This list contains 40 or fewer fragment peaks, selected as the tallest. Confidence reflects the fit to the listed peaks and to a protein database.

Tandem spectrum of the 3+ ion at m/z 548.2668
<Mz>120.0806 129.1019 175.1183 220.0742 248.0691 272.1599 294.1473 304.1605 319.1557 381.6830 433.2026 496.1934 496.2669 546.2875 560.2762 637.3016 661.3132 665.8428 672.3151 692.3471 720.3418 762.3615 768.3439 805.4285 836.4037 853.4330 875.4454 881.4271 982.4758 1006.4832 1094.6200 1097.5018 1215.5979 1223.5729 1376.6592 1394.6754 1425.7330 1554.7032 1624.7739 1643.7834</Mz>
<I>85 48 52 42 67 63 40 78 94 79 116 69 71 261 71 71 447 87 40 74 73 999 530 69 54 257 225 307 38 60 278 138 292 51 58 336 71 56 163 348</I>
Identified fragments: 175.1183 -> y1+ | 304.1605 -> y2+ | 433.2026 -> y3+ | 546.2875 -> y4+ | 661.3132 -> y5+ | 762.3615 -> y6+ | 381.6830 -> y6++ | 875.4454 -> y7+ | 1006.4832 -> y8+ | 672.3151 -> y11++ | 637.3016 -> b5+ | 319.1557 -> b5++ | 768.3439 -> b6+ | 881.4271 -> b7+ | 982.4758 -> b8+ | 1097.5018 -> b9+ | 853.4330 -> a7+
Candidate peptides: {"(cam)-NKHEAMITDLEER": "uncertain", "NK(cam)HEAMITDLEER": "outside chance", "NKH(cam)EAMITDLEER": "outside chance"}
The peaks do not settle the modification site.
Measured neutral mass: 1641.779 Da

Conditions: The sample derives from Mus musculus. Sample details: material: CD4+ effector T cells; extract: Strep-Tactin affinity purification of PD-1 complexes. Protease: trypsin. Mass spectrometer: Orbitrap Fusion Lumos. Fragment m/z values are singly charged equivalents where a charge could be assigned, and as recorded otherwise.